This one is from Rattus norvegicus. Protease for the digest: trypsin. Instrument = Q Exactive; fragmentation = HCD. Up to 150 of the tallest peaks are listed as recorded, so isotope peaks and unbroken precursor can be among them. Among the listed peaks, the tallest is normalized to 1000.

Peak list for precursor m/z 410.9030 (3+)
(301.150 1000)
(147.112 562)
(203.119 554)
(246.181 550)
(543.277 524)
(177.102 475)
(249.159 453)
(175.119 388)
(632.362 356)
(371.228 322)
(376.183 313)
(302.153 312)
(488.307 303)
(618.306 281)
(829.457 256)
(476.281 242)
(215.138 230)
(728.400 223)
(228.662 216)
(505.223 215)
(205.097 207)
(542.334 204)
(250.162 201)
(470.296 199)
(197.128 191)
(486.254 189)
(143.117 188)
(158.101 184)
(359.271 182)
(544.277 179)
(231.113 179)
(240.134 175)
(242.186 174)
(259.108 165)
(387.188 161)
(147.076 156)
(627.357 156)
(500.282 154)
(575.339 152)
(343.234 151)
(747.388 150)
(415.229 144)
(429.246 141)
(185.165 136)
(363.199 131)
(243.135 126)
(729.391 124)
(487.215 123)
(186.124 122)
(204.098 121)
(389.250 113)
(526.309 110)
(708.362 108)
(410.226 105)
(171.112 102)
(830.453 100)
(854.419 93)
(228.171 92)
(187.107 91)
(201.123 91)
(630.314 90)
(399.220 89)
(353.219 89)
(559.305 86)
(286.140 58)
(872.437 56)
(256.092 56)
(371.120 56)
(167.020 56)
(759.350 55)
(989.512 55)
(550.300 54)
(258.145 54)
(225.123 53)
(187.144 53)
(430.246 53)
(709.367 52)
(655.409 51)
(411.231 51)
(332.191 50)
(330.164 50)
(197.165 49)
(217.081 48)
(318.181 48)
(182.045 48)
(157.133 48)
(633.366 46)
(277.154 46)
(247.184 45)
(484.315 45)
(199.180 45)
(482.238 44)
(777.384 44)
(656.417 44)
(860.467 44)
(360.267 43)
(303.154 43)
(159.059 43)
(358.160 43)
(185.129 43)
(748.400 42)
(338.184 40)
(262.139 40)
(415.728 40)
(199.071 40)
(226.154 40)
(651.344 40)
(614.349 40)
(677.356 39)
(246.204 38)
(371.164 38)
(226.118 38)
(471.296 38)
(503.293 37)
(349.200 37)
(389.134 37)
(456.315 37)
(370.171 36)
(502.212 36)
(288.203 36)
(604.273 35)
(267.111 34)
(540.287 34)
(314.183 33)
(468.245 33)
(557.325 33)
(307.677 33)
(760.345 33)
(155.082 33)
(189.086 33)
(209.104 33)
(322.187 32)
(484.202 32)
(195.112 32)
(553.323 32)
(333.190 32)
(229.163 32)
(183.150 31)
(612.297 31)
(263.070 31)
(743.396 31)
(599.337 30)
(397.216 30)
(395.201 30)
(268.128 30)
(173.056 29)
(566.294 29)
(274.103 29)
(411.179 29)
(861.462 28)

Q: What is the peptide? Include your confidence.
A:
  LKEIDGSEIVK (secure, 99%)

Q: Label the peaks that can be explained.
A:
147.11 y1
228.17 y2-18
242.19 b2
246.18 y2
247.18 y2 M+1
256.09 GSE-18 internal
274.10 GSE internal
286.14 IDG internal
307.68 y6-18^2
330.16 SEI internal
343.23 a3
353.22 b3-18
358.16 EID internal
371.23 b3
387.19 GSEI internal
456.32 a4
470.30 y4-18
471.30 y4-18 M+1
484.32 b4
486.25 y9-18^2
488.31 y4
550.30 y10-18^2
557.33 y5-18
559.31 y10^2
575.34 y5
599.34 b5
614.35 y6-18
632.36 y6
633.37 y6 M+1
743.40 b7
747.39 y7
854.42 b8-18
860.47 y8
861.46 y8 M+1
872.44 b8
989.51 y9

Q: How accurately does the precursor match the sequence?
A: Theory gives m/z 410.9028; the error is then +0.4 ppm.

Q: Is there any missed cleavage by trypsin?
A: 1; cleavage was missed after K2.

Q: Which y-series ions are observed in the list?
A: y1, y2, y4, y5, y6, y7, y8, y9 and y10.

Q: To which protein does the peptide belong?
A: Dedicator of cytokinesis protein 4 (Dock4, A0A8I5ZNR8), residues 604 to 614.